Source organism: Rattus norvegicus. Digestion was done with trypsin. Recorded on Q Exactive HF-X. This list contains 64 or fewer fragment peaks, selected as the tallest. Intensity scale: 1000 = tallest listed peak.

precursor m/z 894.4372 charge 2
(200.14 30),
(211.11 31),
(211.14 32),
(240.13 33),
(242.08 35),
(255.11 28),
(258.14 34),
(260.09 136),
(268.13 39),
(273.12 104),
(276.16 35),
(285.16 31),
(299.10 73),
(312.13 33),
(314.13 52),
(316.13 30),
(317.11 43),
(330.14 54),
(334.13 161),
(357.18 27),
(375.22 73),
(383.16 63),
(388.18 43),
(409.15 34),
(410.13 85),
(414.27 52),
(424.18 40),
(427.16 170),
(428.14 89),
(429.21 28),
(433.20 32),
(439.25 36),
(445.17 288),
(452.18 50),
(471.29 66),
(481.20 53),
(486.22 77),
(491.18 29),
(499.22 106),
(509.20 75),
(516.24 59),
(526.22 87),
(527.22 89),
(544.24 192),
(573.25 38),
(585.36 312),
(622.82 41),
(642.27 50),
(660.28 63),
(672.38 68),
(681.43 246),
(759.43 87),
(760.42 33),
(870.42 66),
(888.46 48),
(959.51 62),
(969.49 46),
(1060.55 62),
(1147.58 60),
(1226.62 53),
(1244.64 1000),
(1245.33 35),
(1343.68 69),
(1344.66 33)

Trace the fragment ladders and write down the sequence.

With m/z 894.4372 and charge 2+, the precursor has a neutral mass of 1786.860 Da.

From a start of water plus a proton (19.018), the y ions read from the C-terminal end:
y2 276.16: +257.14 = maybe E + K, or R + T; order not shown
y3 375.22: +99.06 = V
y5 585.36: +210.14 = maybe L/I + P; order not shown
y6 672.38: +87.02 = S
y7 759.43: +87.05 = S
y8 888.46: +129.03 = E
y9 959.51: +71.05 = A
y10 1060.55: +101.04 = T
y11 1147.58: +87.03 = S
y12 1244.64: +97.06 = P
From the last y ion up to MH+: 543.23 = a gap, not read here

Reading the b ions from the N-terminus, with a proton (1.007) as the start:
b? 260.09: +259.08 = maybe M + Q; order not shown
b? 317.11: +57.02 = G
b? 445.17: +128.06 = Q
b? 544.24: +99.07 = V

So far the sequence reads (259.08 Da)GQVPSTAESS(210.14 Da)V(257.14 Da), with masses in place of the unread parts.

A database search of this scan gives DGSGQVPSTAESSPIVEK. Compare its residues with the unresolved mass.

Gap 259.08 -> DGS (259.080)
Gap 210.14 -> PI (210.137)
Gap 257.14 -> EK (257.138)
Peptide mass: 1786.858 Da (calculated).

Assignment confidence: 99%
Annotation:
ion	m/z
y2	276.16
y3	375.22
y5	585.36
y6	672.38
y7	759.43
y8	888.46
y9	959.51
y10	1060.55
y11	1147.58
y12	1244.64
y12²⁺	622.82
y13	1343.68
b3	260.09
b4	317.11
b5	445.17
b6	544.24
y2-H2O	258.14
y4-NH3	471.29
y12-H2O	1226.62
b3-H2O	242.08
b4-H2O	299.10
b5-H2O	427.16
b5-NH3	428.14
b6-H2O	526.22
b6-NH3	527.22
a6	516.24
int. SGQ-H2O	255.11
int. SGQ	273.12
int. GSGQ	330.14
int. PSTA	357.18
int. PSTAE	486.22
int. PSTAES	573.25